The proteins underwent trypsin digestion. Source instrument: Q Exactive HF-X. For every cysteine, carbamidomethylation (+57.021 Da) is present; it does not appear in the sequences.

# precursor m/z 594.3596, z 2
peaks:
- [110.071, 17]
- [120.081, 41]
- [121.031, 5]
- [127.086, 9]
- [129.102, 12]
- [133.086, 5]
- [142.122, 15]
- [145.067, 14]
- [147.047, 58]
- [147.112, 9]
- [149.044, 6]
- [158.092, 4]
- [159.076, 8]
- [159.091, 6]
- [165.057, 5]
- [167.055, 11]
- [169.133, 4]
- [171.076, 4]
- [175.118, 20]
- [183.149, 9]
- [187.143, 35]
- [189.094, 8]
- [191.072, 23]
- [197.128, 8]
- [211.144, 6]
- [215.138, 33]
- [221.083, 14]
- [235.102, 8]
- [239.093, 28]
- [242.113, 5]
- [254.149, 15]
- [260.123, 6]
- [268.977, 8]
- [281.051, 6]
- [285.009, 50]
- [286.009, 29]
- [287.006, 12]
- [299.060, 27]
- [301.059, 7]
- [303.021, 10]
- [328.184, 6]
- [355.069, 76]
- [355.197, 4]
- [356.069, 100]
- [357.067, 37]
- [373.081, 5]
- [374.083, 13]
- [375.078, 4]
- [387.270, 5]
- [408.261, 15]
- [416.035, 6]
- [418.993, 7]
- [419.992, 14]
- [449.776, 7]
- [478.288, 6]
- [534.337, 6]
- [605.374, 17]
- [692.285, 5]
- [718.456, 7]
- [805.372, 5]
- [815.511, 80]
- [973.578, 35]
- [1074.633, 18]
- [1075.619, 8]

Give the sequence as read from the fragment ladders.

Precursor: m/z 594.3596; charge: 2+; neutral mass: 1186.705 Da.

With water plus a proton (19.018) as the starting point, the y ladder from the C-terminus reads:
y1 175.118: +156.100 = R
y3 387.270: +212.152 = tentatively L/I + V, order unknown
y4 534.337: +147.067 = F
y5 605.374: +71.037 = A
y6 718.456: +113.082 = L/I
y7 815.511: +97.055 = P
y9 973.578: +158.067 = tentatively A + S, or G + T, order unknown
y10 1074.633: +101.055 = T
Gap from the last y ion to MH+: 113.08 = L/I

Result: LT{158.067}PLAF{212.152}R, incomplete where a mass is shown. I and L are not distinguished.

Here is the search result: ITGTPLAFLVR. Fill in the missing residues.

158.067 = GT (calculated 158.069)
212.152 = LV (calculated 212.152)
Its calculated mass is 1186.707 Da, and the precursor gives 1186.705.

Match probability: 0.99
Ion assignments:
imm F	120.081
y1-NH3+	158.092
y1+	175.118
a2+	187.143
b2-H2O+	197.128
b2+	215.138
int(TGT-H2O)	242.113
b3-H2O+	254.149
int(TGT)	260.123
b4-H2O+	355.197
y3+	387.270
y7++	408.261
y8-H2O++	449.776
y9-H2O++	478.288
y4+	534.337
y5+	605.374
y6+	718.456
y7+	815.511
y9+	973.578
y10+	1074.633